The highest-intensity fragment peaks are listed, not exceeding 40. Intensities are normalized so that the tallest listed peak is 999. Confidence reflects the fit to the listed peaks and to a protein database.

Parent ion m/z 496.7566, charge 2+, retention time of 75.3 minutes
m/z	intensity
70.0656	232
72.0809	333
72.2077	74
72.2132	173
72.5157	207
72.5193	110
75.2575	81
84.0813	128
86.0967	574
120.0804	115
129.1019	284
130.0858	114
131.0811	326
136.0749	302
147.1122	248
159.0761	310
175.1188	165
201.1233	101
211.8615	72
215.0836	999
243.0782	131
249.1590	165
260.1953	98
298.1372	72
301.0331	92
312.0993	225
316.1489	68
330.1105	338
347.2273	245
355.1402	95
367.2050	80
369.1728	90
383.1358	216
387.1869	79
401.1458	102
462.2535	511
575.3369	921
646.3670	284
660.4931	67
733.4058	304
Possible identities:
- C(cam)VSALDSLK (0.99)
Mods: carbamidomethylation on C1; Elemental formula: C41H73N11O15S; Error: -2.2 ppm; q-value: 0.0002; Source protein: Chaperonin GroEL (groEL, A0A0K2G9S5); Protein positions: 421-429; Protein's organism: Nitrospira moscoviensis; Residues the ladder does not order: C1-V2
Labelled peaks: imm V at 72.0809, imm K-17 at 84.0813, imm L/I at 86.0967, y(1)-18 at 129.1019, y(1)-17 at 130.0858, internal SA-28 at 131.0811, y(1) at 147.1122, internal SA at 159.0761, internal SL at 201.1233, y(2) at 260.1953, internal LDS-18 at 298.1372, internal LDS at 316.1489, y(3) at 347.2273, y(7)^2 at 367.2050, internal SALD at 387.1869, y(4) at 462.2535, y(5) at 575.3369, y(6) at 646.3670, y(7) at 733.4058

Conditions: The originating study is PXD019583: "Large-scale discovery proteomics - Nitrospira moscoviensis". Material from Nitrospira moscoviensis was analysed. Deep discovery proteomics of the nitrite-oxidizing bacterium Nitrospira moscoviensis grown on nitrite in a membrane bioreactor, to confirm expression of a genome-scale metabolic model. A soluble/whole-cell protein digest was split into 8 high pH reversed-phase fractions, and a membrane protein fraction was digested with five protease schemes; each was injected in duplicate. The sample: run type: fraction series; strain: M-1; genome: NZ_CP011801.1; material: cells; medium: NOB mineral salts medium with nitrite; setting: membrane bioreactor, steady state; extract: soluble protein fraction, high pH reversed-phase fractionated; fraction: high pH fraction 5. Proteins were digested with trypsin. Tandem mass spectra were obtained on Q Exactive.